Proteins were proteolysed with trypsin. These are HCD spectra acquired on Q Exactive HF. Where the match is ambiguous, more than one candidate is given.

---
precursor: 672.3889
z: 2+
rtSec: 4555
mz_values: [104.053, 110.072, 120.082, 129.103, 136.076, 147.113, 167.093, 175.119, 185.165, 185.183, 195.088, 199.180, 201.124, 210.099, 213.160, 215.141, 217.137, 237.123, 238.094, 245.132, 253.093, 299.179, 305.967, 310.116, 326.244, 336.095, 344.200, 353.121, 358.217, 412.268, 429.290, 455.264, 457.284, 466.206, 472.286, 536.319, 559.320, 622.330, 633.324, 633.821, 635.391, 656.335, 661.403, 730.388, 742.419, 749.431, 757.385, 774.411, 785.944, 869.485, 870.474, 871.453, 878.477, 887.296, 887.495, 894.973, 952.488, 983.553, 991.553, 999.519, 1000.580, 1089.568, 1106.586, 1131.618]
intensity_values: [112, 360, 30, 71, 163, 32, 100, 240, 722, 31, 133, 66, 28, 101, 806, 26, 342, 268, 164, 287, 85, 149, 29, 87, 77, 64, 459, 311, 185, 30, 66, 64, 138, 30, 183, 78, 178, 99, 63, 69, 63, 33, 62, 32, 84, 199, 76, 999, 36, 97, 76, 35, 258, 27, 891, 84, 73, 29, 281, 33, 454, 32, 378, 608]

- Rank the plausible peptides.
  VIMLLTNSPSIR [secure, 99%]

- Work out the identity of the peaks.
  imm. M 104.053, y_1 175.119, a_2 185.165, internal SI 201.124, b_2 213.160, internal LT 215.141, internal IM-CO 217.137, internal IM 245.132, b_3 344.200, internal IML 358.217, a_4 429.290, y_4-NH3 455.264, b_4 457.284, y_4 472.286, y_5 559.320, y_6-NH3 656.335, y_7-NH3 757.385, y_7 774.411, y_8-H2O 869.485, y_8-NH3 870.474, y_8 887.495, y_9-NH3 983.553, y_9 1000.580, y_10 1131.618

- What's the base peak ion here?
  At m/z 774.411 the ion is y_7, which denotes the last 7 residues (TNSPSIR), charge 1+.

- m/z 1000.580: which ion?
  The peak at m/z 1000.580 is assigned to y_9, which represents the last 9 residues (LLTNSPSIR), charge 1+.